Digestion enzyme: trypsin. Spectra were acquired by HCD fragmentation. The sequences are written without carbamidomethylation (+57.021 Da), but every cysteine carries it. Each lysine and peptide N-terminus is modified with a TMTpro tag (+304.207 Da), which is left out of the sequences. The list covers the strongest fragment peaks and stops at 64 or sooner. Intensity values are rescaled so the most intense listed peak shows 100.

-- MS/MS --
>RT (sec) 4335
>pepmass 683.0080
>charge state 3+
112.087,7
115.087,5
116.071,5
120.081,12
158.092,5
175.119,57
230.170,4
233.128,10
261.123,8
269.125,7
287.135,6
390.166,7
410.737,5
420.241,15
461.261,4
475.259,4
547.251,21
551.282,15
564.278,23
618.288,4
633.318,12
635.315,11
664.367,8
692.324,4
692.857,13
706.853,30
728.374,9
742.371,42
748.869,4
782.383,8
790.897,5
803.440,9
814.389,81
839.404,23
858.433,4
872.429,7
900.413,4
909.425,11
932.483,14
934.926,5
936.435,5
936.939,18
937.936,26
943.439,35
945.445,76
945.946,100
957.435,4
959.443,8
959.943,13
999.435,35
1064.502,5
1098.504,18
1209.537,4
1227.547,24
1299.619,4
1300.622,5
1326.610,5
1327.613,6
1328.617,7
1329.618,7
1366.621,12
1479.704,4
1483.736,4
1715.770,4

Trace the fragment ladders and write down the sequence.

Taking the precursor at m/z 683.0080 with its charge of 3+, we get a neutral mass of 2046.002 Da.

y ladder from the C-terminus, baseline water + proton = 19.018:
y1 175.119: +156.101 = R
y? 564.278: +389.159 = unidentified residues
y? 635.315: +71.037 = A
y? 782.383: +147.068 = F
y? 839.404: +57.021 = G
y? 999.435: +160.031 = C(+57.02)
y? 1098.504: +99.069 = V
y? 1227.547: +129.043 = E
Remainder from the last y ion to MH+: 819.46 = unidentified residues

The b ions, taken from the N-terminus, build up from a proton (1.007):
b1 420.241: +419.234 = D with the terminal +304.21
b2 551.282: +131.041 = M
b3 664.367: +113.085 = L/I
b? 1483.736: +819.369 = unidentified residues

Across the two ladders, b 664.367 to the complement of y 1227.547: 156.10 = R

Reading, N- to C-terminus: DMLREVCGFA(389.159 Da)R (unresolved stretches are given as masses). Any L could be I.

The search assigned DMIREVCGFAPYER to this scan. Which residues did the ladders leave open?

PYE weighs 389.159, for the gap of 389.159.
The peptide's calculated mass is 2045.999 Da.

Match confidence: 99%
Ion assignments: y1 = 175.119 | y4 = 564.278 | y5 = 635.315 | y6 = 782.383 | y7 = 839.404 | y8 = 999.435 | y9 = 1098.504 | y10 = 1227.547 | y11^2 = 692.324 | y12^2 = 748.869 | y13^2 = 814.389 | b1 = 420.241 | b2 = 551.282 | b3 = 664.367 | b4^2 = 410.737 | b5^2 = 475.259 | b8^2 = 633.318 | b9^2 = 706.853 | b10 = 1483.736 | b10^2 = 742.371 | b11^2 = 790.897 | b12^2 = 872.429 | y1-17 = 158.092 | y2-17 = 287.135 | y4-17 = 547.251 | y5-17 = 618.288 | y10-18 = 1209.537 | y11-17 = 1366.621 | y12-17 = 1479.704 | b4-17 = 803.440 | b5-17 = 932.483 | internal-PY-28 = 233.128 | internal-PY = 261.123 | internal-PYE = 390.166 | R-17 immonium = 112.087 | F immonium = 120.081